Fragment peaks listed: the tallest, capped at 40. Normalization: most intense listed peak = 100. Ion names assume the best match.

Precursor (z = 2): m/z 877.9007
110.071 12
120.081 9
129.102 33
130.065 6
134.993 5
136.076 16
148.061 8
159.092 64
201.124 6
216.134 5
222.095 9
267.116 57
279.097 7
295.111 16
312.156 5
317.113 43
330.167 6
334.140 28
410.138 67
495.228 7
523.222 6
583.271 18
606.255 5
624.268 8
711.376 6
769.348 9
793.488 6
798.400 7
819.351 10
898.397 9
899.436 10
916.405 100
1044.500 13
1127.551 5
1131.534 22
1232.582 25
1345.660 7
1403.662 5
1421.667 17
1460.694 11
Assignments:
- y1+ +E, 148.061
- y2+ +W, 334.140
- y7+, 819.351
- y8+ +P, 916.405
- y9+ +K, 1044.500
- y10+ +S, 1131.534
- y11+ +T, 1232.582
- y12+ +L, 1345.660
- y13+ +D, 1460.694
- b2+ +MY, 295.111
- b3+ +D, 410.138
- b4+ +L, 523.222
- b5+ +T, 624.268
- b13+, 1421.667
- y8-H2O+, 898.397
- b5-H2O+, 606.255
- b13-H2O+, 1403.662
- a2+, 267.116
- a4+, 495.228
- SK internal, 216.134
- YD internal, 279.097
- DLT-H2O internal, 312.156
- DLT internal, 330.167
- PPGTTE internal, 583.271
- immonium Y, 136.076
- immonium W, 159.092
Best candidate: MYDLTSKPPGTTEWE
Confidence in the match: high, 99%
Elemental formula: C78H115N17O27S; Monoisotopic mass: 1753.7869 Da; Precursor error: -0.0 ppm; Bonds covered: 9 of 14; From protein: GMP synthase [glutamine-hydrolyzing] (GMPS, P49915); Species: Homo sapiens; Neutral mass: 1753.787 Da; Residues the ladder does not order: M1-Y2, P9-E13

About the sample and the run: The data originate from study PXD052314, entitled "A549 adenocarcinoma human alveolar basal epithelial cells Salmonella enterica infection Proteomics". The study covers Escherichia coli and Homo sapiens. Which protease was used? None; the peptides were measured undigested. MS/MS on Orbitrap Exploris 480, fragmentation by HCD.